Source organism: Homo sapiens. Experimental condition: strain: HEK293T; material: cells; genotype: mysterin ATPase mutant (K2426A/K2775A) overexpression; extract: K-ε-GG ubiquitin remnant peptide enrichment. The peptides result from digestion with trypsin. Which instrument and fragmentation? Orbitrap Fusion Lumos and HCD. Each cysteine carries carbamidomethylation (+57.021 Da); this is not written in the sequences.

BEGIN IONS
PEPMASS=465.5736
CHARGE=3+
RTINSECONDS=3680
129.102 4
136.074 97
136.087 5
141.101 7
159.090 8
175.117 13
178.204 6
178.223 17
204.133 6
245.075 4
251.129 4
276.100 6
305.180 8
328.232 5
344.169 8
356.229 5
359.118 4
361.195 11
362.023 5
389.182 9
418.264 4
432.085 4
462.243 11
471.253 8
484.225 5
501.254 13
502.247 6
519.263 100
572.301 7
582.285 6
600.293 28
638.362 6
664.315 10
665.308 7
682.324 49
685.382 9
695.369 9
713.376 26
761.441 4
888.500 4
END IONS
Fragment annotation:
y(1)	175.12
y(2)	361.20
y(3)	462.24
y(4)	519.26
y(5)	682.32
b(2)	356.23
b(3)	471.25
b(4)	600.29
b(5)	713.38
y(2)-NH3	344.17
y(4)-H2O	501.25
y(4)-H2O^2	251.13
y(5)-H2O	664.32
b(4)-H2O	582.29
b(5)-H2O	695.37
a(2)	328.23
a(4)	572.30
a(5)	685.38
internal-DE	245.08
immonium Y	136.07
immonium W	159.09
Possible sequences: {"K[+114.0429]LDELYGTWR": "99%"}
Calculated monoisotopic mass: 1393.6990 Da | Mass error: -0.0 ppm | Intensity explained: 79% | Backbone bonds with an ion: 8 of 9 | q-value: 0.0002 | Source protein: Large ribosomal subunit protein uL4 (RPL4, P36578) | Location: 259-268 | Neutral mass: 1393.699 Da